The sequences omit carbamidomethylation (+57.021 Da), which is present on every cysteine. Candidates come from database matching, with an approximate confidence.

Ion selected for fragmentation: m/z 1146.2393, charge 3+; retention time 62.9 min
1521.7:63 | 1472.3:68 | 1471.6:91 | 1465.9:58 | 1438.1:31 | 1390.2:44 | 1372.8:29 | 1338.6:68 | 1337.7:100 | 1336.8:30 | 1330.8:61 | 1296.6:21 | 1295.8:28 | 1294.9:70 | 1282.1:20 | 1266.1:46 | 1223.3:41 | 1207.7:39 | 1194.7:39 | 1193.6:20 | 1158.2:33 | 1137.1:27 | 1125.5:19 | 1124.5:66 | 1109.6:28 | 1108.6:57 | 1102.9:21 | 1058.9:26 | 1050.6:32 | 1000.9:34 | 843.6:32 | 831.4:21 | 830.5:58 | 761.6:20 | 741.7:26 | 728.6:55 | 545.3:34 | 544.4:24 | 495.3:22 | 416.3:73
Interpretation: not identified

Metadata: Species sampled: Cutibacterium granulosum DSM 20700. enzyme=trypsin. Acquisition details: instrument Orbitrap Fusion Lumos, fragmentation CID. Fragment m/z values are accurate only to about 0.5.